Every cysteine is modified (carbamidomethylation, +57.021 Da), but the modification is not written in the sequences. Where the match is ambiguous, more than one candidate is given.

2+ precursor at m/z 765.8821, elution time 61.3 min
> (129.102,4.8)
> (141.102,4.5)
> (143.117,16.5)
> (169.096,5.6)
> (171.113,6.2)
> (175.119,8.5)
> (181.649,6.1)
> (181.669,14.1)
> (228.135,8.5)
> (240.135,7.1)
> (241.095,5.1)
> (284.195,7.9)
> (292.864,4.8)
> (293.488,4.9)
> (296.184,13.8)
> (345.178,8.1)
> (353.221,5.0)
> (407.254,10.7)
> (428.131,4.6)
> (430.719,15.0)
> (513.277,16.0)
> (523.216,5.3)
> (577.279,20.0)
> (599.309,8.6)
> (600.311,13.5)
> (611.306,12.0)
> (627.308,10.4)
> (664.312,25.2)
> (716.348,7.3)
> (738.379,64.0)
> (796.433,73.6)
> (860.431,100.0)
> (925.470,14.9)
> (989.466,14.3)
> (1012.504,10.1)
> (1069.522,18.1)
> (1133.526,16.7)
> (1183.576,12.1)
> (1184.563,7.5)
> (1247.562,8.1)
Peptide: GILNGSEPVSPASM[+15.9949]R (confidence 99%)
Elemental formula: C63H107N19O23S
Calculated mass: 1529.7508 Da
Backbone bonds with an ion: 8 of 14
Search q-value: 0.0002
Protein's organism: Mycobacterium tuberculosis
Observed mass: 1529.750 Da
Marked peaks:
ion	m/z
a2	143.12
b2	171.11
y1	175.12
b3	284.20
y8^2	430.72
y5-CH4SO	513.28
y5	577.28
y6-CH4SO	600.31
y6	664.31
y8-CH4SO	796.43
y8	860.43
y9-CH4SO	925.47
y9	989.47
y10-CH4SO	1012.50
y11-CH4SO	1069.52
y11	1133.53
y12-CH4SO	1183.58
y12	1247.56

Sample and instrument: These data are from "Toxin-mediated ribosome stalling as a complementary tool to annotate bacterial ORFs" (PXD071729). Sample organism: Mycobacterium tuberculosis H37Rv. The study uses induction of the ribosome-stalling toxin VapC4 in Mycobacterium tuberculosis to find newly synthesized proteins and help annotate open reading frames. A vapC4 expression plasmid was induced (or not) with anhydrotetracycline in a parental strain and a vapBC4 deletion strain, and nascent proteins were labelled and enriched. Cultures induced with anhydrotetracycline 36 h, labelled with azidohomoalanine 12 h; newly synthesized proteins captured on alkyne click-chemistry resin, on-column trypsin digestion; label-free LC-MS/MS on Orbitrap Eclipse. Cleavage enzyme: trypsin. The spectra were recorded on Orbitrap Eclipse.